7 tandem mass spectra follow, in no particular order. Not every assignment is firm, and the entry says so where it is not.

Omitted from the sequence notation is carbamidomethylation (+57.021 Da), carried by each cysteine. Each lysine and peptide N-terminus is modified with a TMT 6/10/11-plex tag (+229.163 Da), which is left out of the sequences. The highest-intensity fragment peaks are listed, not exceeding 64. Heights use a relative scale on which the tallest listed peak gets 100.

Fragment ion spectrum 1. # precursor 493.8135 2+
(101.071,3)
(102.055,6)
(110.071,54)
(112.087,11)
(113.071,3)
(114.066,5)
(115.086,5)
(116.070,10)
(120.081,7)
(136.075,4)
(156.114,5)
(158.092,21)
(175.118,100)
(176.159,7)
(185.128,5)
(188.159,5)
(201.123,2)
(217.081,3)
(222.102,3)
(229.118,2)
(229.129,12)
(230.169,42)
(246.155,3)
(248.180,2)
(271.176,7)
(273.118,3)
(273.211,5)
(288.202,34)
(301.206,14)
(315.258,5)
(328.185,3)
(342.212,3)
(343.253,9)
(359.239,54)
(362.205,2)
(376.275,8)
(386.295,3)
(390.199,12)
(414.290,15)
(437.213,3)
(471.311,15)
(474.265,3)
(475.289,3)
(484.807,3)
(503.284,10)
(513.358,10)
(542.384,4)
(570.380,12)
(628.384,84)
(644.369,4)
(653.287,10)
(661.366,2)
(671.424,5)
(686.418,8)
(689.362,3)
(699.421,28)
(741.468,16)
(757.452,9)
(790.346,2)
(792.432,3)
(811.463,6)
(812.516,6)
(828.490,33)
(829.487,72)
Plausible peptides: {"ALVDIAR": "90%"}
Fragment ions:
(101.071,3) [none]
(102.055,6) [none]
(110.071,54) [none]
(112.087,11) [immonium R-17]
(113.071,3) [none]
(114.066,5) [none]
(115.086,5) [none]
(116.070,10) [none]
(120.081,7) [none]
(136.075,4) [none]
(156.114,5) [none]
(158.092,21) [y(1)-17]
(175.118,100) [y(1)]
(176.159,7) [none]
(185.128,5) [internal IA]
(188.159,5) [none]
(201.123,2) [internal DI-28]
(217.081,3) [none]
(222.102,3) [none]
(229.118,2) [internal DI]
(229.129,12) [y(2)-17]
(230.169,42) [whole tag]
(246.155,3) [y(2)]
(248.180,2) [none]
(271.176,7) [none]
(273.118,3) [none]
(273.211,5) [a(1)]
(288.202,34) [none]
(301.206,14) [b(1)]
(315.258,5) [none]
(328.185,3) [internal LVD]
(342.212,3) [y(3)-17]
(343.253,9) [none]
(359.239,54) [y(3)]
(362.205,2) [none]
(376.275,8) [none]
(386.295,3) [a(2)]
(390.199,12) [none]
(414.290,15) [b(2)]
(437.213,3) [none]
(471.311,15) [none]
(474.265,3) [y(4)]
(475.289,3) [none]
(484.807,3) [parent-18(2+)]
(503.284,10) [none]
(513.358,10) [b(3)]
(542.384,4) [none]
(570.380,12) [none]
(628.384,84) [b(4)]
(644.369,4) [none]
(653.287,10) [none]
(661.366,2) [none]
(671.424,5) [none]
(686.418,8) [y(6)]
(689.362,3) [none]
(699.421,28) [none]
(741.468,16) [b(5)]
(757.452,9) [none]
(790.346,2) [none]
(792.432,3) [none]
(811.463,6) [none]
(812.516,6) [none]
(828.490,33) [none]
(829.487,72) [none]

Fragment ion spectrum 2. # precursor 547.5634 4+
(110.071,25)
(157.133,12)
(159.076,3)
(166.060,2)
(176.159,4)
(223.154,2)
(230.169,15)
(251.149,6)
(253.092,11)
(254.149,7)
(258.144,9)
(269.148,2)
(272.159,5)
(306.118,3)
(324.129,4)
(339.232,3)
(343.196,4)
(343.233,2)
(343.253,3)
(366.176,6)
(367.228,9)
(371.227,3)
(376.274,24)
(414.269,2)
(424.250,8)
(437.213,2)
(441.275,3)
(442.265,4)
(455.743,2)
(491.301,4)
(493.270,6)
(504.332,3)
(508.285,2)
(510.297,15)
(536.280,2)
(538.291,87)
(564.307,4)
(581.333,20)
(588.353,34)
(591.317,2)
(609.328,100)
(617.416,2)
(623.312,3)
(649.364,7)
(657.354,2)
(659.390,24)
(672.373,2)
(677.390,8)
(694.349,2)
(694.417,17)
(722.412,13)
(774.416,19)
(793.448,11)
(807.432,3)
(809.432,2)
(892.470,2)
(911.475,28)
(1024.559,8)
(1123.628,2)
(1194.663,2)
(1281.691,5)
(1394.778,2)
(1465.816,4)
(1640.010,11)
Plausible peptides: {"HGNAIALSAVLHDAPDK": "99%"}
Fragment ions:
(110.071,25) [immonium H]
(157.133,12) [none]
(159.076,3) [internal SA]
(166.060,2) [none]
(176.159,4) [none]
(223.154,2) [internal LH-28]
(230.169,15) [whole tag]
(251.149,6) [internal LH]
(253.092,11) [internal HD]
(254.149,7) [internal ALS-18]
(258.144,9) [internal SAV]
(269.148,2) [none]
(272.159,5) [internal ALS]
(306.118,3) [none]
(324.129,4) [internal HDA]
(339.232,3) [a(1)]
(343.196,4) [internal ALSA]
(343.233,2) [none]
(343.253,3) [none]
(366.176,6) [internal LHD]
(367.228,9) [b(1)]
(371.227,3) [internal LSAV]
(376.274,24) [y(1)]
(414.269,2) [none]
(424.250,8) [b(2)]
(437.213,2) [internal LHDA]
(441.275,3) [none]
(442.265,4) [none]
(455.743,2) [none]
(491.301,4) [y(2)]
(493.270,6) [none]
(504.332,3) [none]
(508.285,2) [none]
(510.297,15) [a(3)]
(536.280,2) [none]
(538.291,87) [b(3)]
(564.307,4) [none]
(581.333,20) [a(4)]
(588.353,34) [y(3)]
(591.317,2) [b(4)-18]
(609.328,100) [b(4)]
(617.416,2) [none]
(623.312,3) [none]
(649.364,7) [none]
(657.354,2) [none]
(659.390,24) [y(4)]
(672.373,2) [none]
(677.390,8) [none]
(694.349,2) [none]
(694.417,17) [a(5)]
(722.412,13) [b(5)]
(774.416,19) [y(5)]
(793.448,11) [b(6)]
(807.432,3) [none]
(809.432,2) [none]
(892.470,2) [none]
(911.475,28) [y(6)]
(1024.559,8) [y(7)]
(1123.628,2) [y(8)]
(1194.663,2) [y(9)]
(1281.691,5) [y(10)]
(1394.778,2) [y(11)]
(1465.816,4) [y(12)]
(1640.010,11) [none]

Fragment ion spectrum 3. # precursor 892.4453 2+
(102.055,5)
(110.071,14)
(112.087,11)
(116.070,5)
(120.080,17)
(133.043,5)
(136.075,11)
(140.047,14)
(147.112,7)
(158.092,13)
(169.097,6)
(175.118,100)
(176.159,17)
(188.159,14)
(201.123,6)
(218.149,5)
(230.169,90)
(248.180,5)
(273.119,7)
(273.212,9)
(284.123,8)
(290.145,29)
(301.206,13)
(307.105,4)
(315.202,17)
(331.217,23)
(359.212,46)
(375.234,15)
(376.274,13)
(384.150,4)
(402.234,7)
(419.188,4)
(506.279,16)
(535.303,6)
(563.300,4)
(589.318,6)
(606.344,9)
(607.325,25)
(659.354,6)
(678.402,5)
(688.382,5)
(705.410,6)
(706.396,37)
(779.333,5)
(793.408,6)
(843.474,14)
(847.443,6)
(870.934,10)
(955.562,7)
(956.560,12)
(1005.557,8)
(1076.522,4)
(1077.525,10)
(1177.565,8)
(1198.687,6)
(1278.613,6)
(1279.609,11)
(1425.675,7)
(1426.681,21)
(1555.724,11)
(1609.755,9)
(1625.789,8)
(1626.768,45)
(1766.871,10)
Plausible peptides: {"EFTVWLCTVEDR": "95%"}
Fragment ions:
(102.055,5) [immonium E]
(110.071,14) [none]
(112.087,11) [immonium R-17]
(116.070,5) [none]
(120.080,17) [immonium F]
(133.043,5) [immonium C(cam)]
(136.075,11) [none]
(140.047,14) [none]
(147.112,7) [none]
(158.092,13) [y(1)-17]
(169.097,6) [none]
(175.118,100) [y(1)]
(176.159,17) [none]
(188.159,14) [none]
(201.123,6) [internal TV]
(218.149,5) [none]
(230.169,90) [whole tag]
(248.180,5) [none]
(273.119,7) [y(2)-17]
(273.212,9) [none]
(284.123,8) [none]
(290.145,29) [y(2)]
(301.206,13) [none]
(307.105,4) [none]
(315.202,17) [none]
(331.217,23) [a(1)]
(359.212,46) [b(1)]
(375.234,15) [none]
(376.274,13) [none]
(384.150,4) [none]
(402.234,7) [none]
(419.188,4) [y(3)]
(506.279,16) [b(2)]
(535.303,6) [none]
(563.300,4) [none]
(589.318,6) [b(3)-18]
(606.344,9) [none]
(607.325,25) [b(3)]
(659.354,6) [none]
(678.402,5) [a(4)]
(688.382,5) [b(4)-18]
(705.410,6) [none]
(706.396,37) [b(4)]
(779.333,5) [y(6)]
(793.408,6) [none]
(843.474,14) [none]
(847.443,6) [none]
(870.934,10) [none]
(955.562,7) [none]
(956.560,12) [none]
(1005.557,8) [b(6)]
(1076.522,4) [none]
(1077.525,10) [none]
(1177.565,8) [y(9)]
(1198.687,6) [none]
(1278.613,6) [y(10)]
(1279.609,11) [none]
(1425.675,7) [y(11)]
(1426.681,21) [none]
(1555.724,11) [none]
(1609.755,9) [none]
(1625.789,8) [none]
(1626.768,45) [none]
(1766.871,10) [none]

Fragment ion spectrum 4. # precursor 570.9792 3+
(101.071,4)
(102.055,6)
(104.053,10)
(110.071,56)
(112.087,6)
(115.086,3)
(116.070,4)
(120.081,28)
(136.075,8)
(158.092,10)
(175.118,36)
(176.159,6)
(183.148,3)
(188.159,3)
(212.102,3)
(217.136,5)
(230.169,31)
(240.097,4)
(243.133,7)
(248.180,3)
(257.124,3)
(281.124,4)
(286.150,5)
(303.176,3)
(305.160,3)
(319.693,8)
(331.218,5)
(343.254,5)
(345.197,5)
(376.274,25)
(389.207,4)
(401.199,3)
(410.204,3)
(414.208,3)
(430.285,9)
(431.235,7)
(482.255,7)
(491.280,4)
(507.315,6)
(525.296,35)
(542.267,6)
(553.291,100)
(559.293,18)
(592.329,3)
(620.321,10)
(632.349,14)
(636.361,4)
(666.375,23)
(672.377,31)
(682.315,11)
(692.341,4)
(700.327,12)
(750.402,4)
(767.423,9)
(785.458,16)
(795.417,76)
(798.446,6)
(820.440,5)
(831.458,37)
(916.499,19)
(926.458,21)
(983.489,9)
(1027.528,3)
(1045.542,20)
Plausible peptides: {"ADHLEMLLQQQR": "99%"}
Fragment ions:
(101.071,4) [immonium Q]
(102.055,6) [immonium E]
(104.053,10) [immonium M]
(110.071,56) [immonium H]
(112.087,6) [immonium R-17]
(115.086,3) [none]
(116.070,4) [none]
(120.081,28) [none]
(136.075,8) [none]
(158.092,10) [y(1)-17]
(175.118,36) [y(1)]
(176.159,6) [none]
(183.148,3) [none]
(188.159,3) [none]
(212.102,3) [none]
(217.136,5) [none]
(230.169,31) [whole tag]
(240.097,4) [none]
(243.133,7) [internal LE]
(248.180,3) [none]
(257.124,3) [internal QQ]
(281.124,4) [none]
(286.150,5) [y(2)-17]
(303.176,3) [y(2)]
(305.160,3) [none]
(319.693,8) [none]
(331.218,5) [none]
(343.254,5) [none]
(345.197,5) [none]
(376.274,25) [none]
(389.207,4) [b(5)-18(2+)]
(401.199,3) [none]
(410.204,3) [none]
(414.208,3) [y(3)-17]
(430.285,9) [none]
(431.235,7) [y(3)]
(482.255,7) [none]
(491.280,4) [none]
(507.315,6) [none]
(525.296,35) [a(3)]
(542.267,6) [y(4)-17]
(553.291,100) [b(3)]
(559.293,18) [y(4)]
(592.329,3) [none]
(620.321,10) [none]
(632.349,14) [none]
(636.361,4) [none]
(666.375,23) [b(4)]
(672.377,31) [y(5)]
(682.315,11) [none]
(692.341,4) [none]
(700.327,12) [none]
(750.402,4) [none]
(767.423,9) [a(5)]
(785.458,16) [y(6)]
(795.417,76) [b(5)]
(798.446,6) [none]
(820.440,5) [none]
(831.458,37) [none]
(916.499,19) [y(7)]
(926.458,21) [b(6)]
(983.489,9) [none]
(1027.528,3) [y(8)-18]
(1045.542,20) [y(8)]

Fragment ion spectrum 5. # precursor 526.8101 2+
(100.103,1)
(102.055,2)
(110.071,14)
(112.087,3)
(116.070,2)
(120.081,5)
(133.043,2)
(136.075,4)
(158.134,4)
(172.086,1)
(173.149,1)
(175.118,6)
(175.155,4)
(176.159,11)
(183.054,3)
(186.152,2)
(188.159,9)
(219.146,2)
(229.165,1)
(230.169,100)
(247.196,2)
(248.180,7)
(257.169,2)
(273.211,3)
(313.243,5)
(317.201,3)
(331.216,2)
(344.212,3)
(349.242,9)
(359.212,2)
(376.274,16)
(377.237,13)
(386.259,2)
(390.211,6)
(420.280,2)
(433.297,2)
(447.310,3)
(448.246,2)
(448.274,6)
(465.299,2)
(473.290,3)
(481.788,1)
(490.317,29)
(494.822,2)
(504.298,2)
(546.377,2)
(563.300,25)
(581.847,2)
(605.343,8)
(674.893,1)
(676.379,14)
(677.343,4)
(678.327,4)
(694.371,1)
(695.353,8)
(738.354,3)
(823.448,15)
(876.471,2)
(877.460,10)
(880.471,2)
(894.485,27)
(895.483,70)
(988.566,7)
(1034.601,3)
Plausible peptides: no reliable match

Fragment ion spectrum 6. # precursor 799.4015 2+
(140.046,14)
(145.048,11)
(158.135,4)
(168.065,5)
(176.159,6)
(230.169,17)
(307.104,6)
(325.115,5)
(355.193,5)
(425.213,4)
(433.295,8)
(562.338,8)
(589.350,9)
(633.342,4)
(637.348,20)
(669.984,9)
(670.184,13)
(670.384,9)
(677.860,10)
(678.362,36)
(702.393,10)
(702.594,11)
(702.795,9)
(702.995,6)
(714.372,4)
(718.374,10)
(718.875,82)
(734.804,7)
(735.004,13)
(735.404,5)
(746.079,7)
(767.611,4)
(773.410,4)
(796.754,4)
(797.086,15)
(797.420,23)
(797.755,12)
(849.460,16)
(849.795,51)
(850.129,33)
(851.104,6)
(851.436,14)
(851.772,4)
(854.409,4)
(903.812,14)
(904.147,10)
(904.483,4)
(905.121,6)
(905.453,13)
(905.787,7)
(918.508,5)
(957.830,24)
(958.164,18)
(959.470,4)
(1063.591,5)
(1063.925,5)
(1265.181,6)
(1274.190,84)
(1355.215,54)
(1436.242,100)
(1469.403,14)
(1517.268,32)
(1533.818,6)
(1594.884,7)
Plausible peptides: not identified

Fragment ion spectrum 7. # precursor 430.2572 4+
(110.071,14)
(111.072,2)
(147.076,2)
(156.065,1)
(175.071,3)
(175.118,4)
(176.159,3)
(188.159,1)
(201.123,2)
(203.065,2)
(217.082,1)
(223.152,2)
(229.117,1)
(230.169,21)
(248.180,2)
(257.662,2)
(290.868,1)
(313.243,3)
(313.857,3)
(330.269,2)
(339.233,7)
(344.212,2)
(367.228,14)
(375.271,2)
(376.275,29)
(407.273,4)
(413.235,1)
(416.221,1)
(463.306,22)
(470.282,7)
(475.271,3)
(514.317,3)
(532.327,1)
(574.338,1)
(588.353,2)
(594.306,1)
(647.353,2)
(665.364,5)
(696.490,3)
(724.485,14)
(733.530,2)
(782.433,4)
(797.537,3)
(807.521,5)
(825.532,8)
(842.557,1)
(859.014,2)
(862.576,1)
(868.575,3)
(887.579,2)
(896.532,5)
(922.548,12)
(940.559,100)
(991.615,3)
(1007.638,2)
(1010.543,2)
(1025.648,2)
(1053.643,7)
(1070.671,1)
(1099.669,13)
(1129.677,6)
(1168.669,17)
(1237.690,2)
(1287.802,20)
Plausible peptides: {"HKTDLDSSK": "98%"}
Fragment ions:
(110.071,14) [immonium H]
(111.072,2) [none]
(147.076,2) [internal SS-28]
(156.065,1) [none]
(175.071,3) [internal SS]
(175.118,4) [none]
(176.159,3) [none]
(188.159,1) [none]
(201.123,2) [internal DL-28]
(203.065,2) [internal DS]
(217.082,1) [internal TD]
(223.152,2) [y(2)-18(2+)]
(229.117,1) [internal DL]
(230.169,21) [whole tag]
(248.180,2) [none]
(257.662,2) [none]
(290.868,1) [none]
(313.243,3) [none]
(313.857,3) [none]
(330.269,2) [none]
(339.233,7) [a(1)]
(344.212,2) [none]
(367.228,14) [b(1)]
(375.271,2) [none]
(376.275,29) [y(1)]
(407.273,4) [none]
(413.235,1) [none]
(416.221,1) [none]
(463.306,22) [y(2)]
(470.282,7) [none]
(475.271,3) [none]
(514.317,3) [none]
(532.327,1) [y(3)-18]
(574.338,1) [internal KTD]
(588.353,2) [none]
(594.306,1) [none]
(647.353,2) [y(4)-18]
(665.364,5) [y(4)]
(696.490,3) [a(2)]
(724.485,14) [b(2)]
(733.530,2) [none]
(782.433,4) [none]
(797.537,3) [a(3)]
(807.521,5) [b(3)-18]
(825.532,8) [b(3)]
(842.557,1) [none]
(859.014,2) [none]
(862.576,1) [none]
(868.575,3) [none]
(887.579,2) [none]
(896.532,5) [none]
(922.548,12) [b(4)-18]
(940.559,100) [b(4)]
(991.615,3) [none]
(1007.638,2) [none]
(1010.543,2) [none]
(1025.648,2) [a(5)]
(1053.643,7) [b(5)]
(1070.671,1) [none]
(1099.669,13) [none]
(1129.677,6) [none]
(1168.669,17) [b(6)]
(1237.690,2) [b(7)-18]
(1287.802,20) [none]

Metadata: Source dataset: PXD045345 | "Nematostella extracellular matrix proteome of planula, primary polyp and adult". The sample was sourced from Nematostella vectensis. The proteins underwent trypsin digestion. Instrument: Q Exactive.